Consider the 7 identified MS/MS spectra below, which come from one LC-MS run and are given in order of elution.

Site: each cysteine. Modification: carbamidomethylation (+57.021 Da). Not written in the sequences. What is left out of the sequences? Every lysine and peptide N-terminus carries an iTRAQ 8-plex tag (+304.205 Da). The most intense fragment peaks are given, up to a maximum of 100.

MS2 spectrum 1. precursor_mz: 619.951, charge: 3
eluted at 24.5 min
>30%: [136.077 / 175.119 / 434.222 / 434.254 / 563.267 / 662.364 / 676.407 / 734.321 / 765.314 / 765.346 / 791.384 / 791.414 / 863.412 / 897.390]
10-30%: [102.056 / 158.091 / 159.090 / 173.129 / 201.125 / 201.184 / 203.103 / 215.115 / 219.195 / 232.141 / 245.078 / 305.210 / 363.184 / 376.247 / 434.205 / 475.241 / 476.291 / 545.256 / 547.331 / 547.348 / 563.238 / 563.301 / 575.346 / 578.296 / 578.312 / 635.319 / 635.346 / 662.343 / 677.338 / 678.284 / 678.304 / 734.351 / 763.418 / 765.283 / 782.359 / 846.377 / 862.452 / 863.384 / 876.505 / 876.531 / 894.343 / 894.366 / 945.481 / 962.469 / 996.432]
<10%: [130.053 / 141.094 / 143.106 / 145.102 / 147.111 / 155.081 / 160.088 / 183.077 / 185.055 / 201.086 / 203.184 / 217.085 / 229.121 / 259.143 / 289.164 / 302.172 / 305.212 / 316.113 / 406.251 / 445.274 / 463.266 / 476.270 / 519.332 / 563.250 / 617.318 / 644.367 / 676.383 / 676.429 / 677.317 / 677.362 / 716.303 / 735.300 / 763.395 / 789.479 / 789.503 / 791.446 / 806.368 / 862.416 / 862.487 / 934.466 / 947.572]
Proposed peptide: EENEGVYNGSWGGR
Confidence in the match: 90%
Formula: C72[13C]7H116N23[15N]O28
Bonds covered: 10 of 13
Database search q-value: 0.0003
Source protein: aldehyde dehydrogenase (NAD(+)) (ALDH7A1, A0ABI7ZYH5)
Residues: 124-137
Ion assignments: 175.119 y1+, 232.141 y2+, 289.164 y3+, 475.241 y4+, 434.254 b1+, 563.301 b2+, 677.338 b3+, 806.368 b4+, 863.412 b5+, 962.469 b6+, 158.091 y1-NH3+, 215.115 y2-NH3+, 545.256 y5-NH3+, 716.303 y7-NH3+, 846.377 b5-NH3+, 434.205 GVYN internal, 102.056 imm. E, 136.077 imm. Y, 159.090 imm. W, 305.212 whole tag

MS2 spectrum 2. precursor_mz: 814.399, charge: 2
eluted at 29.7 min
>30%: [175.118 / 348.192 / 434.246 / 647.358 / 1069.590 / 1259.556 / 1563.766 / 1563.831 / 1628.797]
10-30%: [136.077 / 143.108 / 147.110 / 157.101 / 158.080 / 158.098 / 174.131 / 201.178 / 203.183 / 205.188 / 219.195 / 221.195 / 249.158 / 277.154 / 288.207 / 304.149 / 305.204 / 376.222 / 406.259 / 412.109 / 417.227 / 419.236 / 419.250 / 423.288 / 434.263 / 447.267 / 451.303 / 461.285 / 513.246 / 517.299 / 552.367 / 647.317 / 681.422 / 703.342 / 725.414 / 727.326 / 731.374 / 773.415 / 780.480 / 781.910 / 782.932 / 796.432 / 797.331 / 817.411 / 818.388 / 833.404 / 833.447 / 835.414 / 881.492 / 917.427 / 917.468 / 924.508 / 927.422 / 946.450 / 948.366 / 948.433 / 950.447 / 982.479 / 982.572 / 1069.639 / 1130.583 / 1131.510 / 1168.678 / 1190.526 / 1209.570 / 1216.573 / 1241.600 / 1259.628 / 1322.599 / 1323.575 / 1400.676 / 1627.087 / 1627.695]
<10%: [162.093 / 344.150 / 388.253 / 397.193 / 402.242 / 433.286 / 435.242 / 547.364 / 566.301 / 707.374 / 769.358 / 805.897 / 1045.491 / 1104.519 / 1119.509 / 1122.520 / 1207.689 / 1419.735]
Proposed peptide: EM(+15.99)VDADVELMR
Confidence in the match: 90%
Formula: C60[13C]7H114N17[15N]O24S2
Bonds covered: 6 of 10
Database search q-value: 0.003
Source protein: GDP-mannose 4,6-dehydratase (GMDS, A0ABI7ZR90)
Residues: 390-400
Ion assignments: 175.118 y1+, 419.250 y3+, 647.358 y5+, 833.404 y7+, 948.433 y8+, 434.263 b1+, 1209.570 b8+, 406.259 a1+, 805.897 prec-NH3++

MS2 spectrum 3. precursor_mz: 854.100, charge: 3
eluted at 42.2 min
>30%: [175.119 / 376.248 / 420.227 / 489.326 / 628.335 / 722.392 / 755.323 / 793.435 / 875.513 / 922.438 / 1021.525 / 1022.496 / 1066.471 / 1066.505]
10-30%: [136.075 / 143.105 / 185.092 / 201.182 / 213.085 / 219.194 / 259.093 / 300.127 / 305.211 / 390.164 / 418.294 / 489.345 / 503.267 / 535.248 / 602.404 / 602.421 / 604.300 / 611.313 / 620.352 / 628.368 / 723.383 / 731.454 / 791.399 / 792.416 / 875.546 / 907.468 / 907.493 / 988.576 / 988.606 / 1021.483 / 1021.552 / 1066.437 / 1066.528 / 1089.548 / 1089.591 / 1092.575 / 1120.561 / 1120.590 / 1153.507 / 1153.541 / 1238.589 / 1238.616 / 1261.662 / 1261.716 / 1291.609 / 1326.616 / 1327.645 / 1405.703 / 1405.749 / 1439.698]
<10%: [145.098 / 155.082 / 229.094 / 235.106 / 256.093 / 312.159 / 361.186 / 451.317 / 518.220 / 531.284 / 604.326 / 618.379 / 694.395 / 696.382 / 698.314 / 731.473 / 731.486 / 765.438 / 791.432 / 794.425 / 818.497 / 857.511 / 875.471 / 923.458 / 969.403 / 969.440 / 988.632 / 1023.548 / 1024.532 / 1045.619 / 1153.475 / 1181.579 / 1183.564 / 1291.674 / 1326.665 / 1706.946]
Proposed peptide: ALIESGLGTDFSPDVGYNGSTR
Confidence in the match: 99%
Formula: C104[13C]7H174N29[15N]O39
Bonds covered: 11 of 21
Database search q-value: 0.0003
Source protein: Pitrilysin metalloproteinase 1 (PITRM1, A0ABI7Z466)
Residues: 362-383
Ion assignments: 175.119 y1+, 420.227 y4+, 376.248 b1+, 489.326 b2+, 602.421 b3+, 731.454 b4+, 818.497 b5+, 875.513 b6+, 988.606 b7+, 1045.619 b8+, 1261.716 b10+, 857.511 b6-H2O+, 136.075 imm. Y, 305.211 whole tag

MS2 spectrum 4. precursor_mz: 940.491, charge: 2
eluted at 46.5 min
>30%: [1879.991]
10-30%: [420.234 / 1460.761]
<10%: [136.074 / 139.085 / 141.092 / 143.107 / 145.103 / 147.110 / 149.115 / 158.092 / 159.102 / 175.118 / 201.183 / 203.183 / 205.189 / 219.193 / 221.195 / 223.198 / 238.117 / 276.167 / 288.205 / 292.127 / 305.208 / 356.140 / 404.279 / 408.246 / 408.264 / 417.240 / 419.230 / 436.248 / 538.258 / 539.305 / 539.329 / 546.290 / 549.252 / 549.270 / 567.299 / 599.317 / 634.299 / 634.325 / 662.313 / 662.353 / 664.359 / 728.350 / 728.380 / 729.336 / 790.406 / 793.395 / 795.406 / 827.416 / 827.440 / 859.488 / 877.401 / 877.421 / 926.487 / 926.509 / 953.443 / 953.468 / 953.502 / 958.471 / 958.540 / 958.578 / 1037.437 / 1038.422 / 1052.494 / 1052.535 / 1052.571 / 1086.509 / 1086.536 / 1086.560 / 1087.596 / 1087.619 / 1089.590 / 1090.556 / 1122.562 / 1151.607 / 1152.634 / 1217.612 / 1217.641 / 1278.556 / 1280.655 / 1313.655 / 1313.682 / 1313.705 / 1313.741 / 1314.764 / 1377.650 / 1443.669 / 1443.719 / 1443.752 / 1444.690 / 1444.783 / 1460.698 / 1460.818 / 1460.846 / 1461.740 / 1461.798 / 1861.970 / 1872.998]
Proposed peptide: DFPEEVTIVEELR
Confidence in the match: 99%
Formula: C77[13C]7H134N19[15N]O28
Bonds covered: 11 of 12
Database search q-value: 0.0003
Ion assignments: 175.118 y1+, 288.205 y2+, 417.240 y3+, 546.290 y4+, 859.488 y7+, 958.540 y8+, 1087.596 y9+, 1313.705 y11+, 1460.761 y12+, 420.234 b1+, 567.299 b2+, 664.359 b3+, 793.395 b4+, 1122.562 b7+, 158.092 y1-NH3+, 1443.752 y12-NH3+, 1217.641 b8-H2O+, 539.305 a2+, 1879.991 prec+
Probable second peptide in the scan: MYEVVYQIGSETR/2 at m/z 939.99, with 276.167 y2+, 599.317 b2+, 790.406 y7+, 926.487 b5+, 953.468 y8+, 1052.535 y9+, 1151.607 y10+, 1217.612 b7+

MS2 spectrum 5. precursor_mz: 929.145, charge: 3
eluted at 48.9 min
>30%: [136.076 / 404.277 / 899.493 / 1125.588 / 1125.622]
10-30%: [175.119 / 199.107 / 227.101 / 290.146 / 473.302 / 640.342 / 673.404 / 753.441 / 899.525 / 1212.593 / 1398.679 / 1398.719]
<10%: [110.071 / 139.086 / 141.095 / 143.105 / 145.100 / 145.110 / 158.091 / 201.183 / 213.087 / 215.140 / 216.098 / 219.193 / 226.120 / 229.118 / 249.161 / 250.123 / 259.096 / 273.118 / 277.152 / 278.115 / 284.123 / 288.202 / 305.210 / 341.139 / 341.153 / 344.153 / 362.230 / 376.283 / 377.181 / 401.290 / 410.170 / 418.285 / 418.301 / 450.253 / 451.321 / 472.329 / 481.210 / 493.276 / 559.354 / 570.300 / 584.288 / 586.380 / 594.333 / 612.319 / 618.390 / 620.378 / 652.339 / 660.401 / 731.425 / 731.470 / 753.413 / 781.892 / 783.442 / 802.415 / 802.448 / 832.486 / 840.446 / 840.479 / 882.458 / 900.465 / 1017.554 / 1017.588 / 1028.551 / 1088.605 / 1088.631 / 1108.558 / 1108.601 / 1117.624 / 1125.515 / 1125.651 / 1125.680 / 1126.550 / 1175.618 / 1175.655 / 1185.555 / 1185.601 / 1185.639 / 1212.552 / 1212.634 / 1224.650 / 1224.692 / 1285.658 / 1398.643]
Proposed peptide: GMFLSQEDVEAVSANATAATTVLR
Confidence in the match: 90%
Formula: C112[13C]7H197N32[15N]O41S
Bonds covered: 13 of 23
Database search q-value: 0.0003
Source protein: REST corepressor 1 (RCOR1, A0ABI7X5R6)
Residues: 317-340
Ion assignments: 175.119 y1+, 288.202 y2+, 660.401 y6+, 832.486 y8+, 1017.554 y10+, 1088.605 y11+, 1175.655 y12+, 362.230 b1+, 493.276 b2+, 640.342 b3+, 753.441 b4+, 840.446 b5+, 1212.593 b8+, 158.091 y1-NH3+, 900.465 y18-H2O++, 305.210 whole tag

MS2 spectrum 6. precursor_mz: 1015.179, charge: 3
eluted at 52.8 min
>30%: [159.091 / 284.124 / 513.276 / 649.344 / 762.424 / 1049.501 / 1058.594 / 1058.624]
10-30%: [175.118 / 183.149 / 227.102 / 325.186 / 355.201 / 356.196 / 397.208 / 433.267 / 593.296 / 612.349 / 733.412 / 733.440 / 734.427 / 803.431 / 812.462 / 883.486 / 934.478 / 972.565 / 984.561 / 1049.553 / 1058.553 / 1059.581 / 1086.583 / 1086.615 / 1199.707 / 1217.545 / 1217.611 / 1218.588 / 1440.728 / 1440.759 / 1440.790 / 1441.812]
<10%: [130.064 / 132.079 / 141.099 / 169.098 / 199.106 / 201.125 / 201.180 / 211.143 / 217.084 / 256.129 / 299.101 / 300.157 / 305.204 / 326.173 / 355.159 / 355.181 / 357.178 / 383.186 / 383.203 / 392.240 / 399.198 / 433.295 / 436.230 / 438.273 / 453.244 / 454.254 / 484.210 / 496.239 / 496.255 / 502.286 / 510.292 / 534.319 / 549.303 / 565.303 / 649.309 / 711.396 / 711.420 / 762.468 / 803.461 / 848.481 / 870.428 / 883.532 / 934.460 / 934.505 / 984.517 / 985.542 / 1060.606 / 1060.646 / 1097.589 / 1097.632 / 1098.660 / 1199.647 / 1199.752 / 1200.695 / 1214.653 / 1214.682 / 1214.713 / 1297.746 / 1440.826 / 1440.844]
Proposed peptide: QCPIMDPAWEAPEGVPIDAIIFGGR
Confidence in the match: 99%
Formula: C130[13C]7H211N34[15N]O39S2
Bonds covered: 12 of 24
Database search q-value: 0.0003
Source protein: phosphoenolpyruvate carboxykinase (GTP) (PCK2, A0ABI7ZXR9)
Residues: 430-454
Ion assignments: 175.118 y1+, 436.230 y4+, 733.440 y7+, 1058.594 y10+, 1214.682 y12+, 1440.790 y14+, 433.267 b1+, 593.296 b2+, 803.431 b4+, 934.478 b5+, 1049.501 b6+, 1217.611 b8+, 565.303 a2+, 284.124 DPA internal, 355.159 APEG internal, 397.208 PIDA internal, 510.292 PIDAI internal, 159.091 imm. W

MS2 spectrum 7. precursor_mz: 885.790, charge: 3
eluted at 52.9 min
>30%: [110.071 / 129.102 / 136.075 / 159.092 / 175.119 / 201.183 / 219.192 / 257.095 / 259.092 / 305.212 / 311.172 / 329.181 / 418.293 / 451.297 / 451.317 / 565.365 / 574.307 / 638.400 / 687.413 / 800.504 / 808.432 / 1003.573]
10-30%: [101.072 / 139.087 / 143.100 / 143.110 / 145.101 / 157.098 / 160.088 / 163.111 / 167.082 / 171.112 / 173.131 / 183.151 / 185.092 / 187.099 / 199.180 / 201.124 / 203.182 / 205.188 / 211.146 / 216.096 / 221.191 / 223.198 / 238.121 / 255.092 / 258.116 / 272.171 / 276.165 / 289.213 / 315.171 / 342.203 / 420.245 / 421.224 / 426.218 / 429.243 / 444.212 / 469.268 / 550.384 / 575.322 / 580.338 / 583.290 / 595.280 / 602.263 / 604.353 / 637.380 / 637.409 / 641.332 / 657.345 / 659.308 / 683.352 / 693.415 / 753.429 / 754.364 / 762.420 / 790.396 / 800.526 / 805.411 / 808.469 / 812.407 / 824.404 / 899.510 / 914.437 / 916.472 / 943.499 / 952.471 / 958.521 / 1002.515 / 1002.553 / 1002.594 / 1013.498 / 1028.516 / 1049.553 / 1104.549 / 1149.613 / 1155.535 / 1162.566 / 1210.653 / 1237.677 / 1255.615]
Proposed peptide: LFQDYGTGSFSFSNLIQAVTR
Confidence in the match: 90%
Formula: C114[13C]7H183N30[15N]O36
Bonds covered: 8 of 20
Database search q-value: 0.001
Source protein: Aminopeptidase N (ANPEP, P79171)
Residues: 888-908
Ion assignments: 175.119 y1+, 276.165 y2+, 687.413 y6+, 800.504 y7+, 418.293 b1+, 565.365 b2+, 693.415 b3+, 1028.516 b6+, 429.243 y4-NH3+, 683.352 y12-NH3++, 805.411 y15-H2O++, 1255.615 b9-H2O+, 136.075 imm. Y, 305.212 whole tag

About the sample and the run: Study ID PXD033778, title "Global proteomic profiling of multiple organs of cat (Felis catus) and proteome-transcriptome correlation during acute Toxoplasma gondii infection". Material from Felis catus was analysed. The sample: time: 7 days post-infection. The protein sample was treated with trypsin for digestion. These spectra were measured on TripleTOF 5600.